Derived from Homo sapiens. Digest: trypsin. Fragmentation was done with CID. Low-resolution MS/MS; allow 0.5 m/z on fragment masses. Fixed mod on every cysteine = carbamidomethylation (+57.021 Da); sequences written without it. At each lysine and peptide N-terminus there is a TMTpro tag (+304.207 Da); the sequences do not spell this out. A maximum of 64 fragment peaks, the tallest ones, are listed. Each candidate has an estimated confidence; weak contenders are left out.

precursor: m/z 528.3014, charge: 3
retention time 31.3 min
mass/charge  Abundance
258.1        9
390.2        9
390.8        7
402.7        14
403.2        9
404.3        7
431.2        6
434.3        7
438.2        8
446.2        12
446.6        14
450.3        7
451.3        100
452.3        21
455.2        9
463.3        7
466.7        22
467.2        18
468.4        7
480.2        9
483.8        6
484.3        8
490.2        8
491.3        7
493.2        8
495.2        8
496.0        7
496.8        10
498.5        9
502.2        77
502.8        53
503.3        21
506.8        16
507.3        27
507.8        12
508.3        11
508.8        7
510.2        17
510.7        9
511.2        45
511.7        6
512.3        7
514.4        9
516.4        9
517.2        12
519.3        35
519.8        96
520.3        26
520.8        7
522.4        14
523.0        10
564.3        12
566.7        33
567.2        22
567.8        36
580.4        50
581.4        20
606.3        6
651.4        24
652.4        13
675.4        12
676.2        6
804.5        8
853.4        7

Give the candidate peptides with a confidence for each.
ELQEQAEK, secure, 99%

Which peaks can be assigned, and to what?
451.3 = y1, 580.4 = y2, 651.4 = y3, 390.2 = y4²⁺, 455.2 = y5²⁺, 675.4 = b3, 804.5 = b4, 402.7 = b4²⁺, 466.7 = b5²⁺, 502.2 = b6²⁺, 566.7 = b7²⁺, 522.4 = p-H2O³⁺, 452.3 = y1+i, 581.4 = y2+i, 652.4 = y3+i, 676.2 = b3+i

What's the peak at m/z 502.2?
m/z 502.2 represents b6²⁺, namely the first 6 residues (ELQEQA), charge 2+.

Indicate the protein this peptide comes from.
Deubiquitinating protein VCPIP1 (VCPIP1, Q96JH7), residues 884 to 891.